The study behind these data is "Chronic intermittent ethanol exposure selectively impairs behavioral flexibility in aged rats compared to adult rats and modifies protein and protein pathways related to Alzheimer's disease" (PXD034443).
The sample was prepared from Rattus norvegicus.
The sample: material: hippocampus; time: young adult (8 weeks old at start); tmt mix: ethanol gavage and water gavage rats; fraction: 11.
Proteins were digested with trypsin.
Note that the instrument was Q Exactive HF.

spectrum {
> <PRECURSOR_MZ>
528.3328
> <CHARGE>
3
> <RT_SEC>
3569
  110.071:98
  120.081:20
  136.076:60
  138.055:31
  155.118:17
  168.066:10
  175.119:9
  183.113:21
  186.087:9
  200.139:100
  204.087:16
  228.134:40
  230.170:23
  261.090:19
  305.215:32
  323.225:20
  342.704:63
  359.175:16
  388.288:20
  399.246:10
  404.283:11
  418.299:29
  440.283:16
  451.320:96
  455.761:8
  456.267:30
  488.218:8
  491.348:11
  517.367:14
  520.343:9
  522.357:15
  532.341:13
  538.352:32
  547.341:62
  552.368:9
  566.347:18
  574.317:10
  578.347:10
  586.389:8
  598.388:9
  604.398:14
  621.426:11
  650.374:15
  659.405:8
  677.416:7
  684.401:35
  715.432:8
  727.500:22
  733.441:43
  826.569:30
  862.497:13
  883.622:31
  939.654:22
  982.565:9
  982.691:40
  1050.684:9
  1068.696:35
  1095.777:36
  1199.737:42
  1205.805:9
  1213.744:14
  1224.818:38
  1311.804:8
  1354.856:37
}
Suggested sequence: NLMEIVK(+304.21)K(+304.21) [confident]
PTMs: a TMTpro tag on K7 and a TMTpro tag on K8
Elemental formula: C59[13C]14H129N13[15N]4O18S
Calculated monoisotopic mass: 1581.9773 Da
Mass error: -0.5 ppm
Intensity explained: 29%
Order not shown by the fragments: N1-L2
Fragment ions: 451.320 [y1], 883.622 [y2], 982.691 [y3], 1095.777 [y4], 1224.818 [y5], 228.134 [b2], 359.175 [b3], 488.218 [b4], 604.398 [y5-NH3^2], 200.139 [a2], 305.215 [cleaved tag]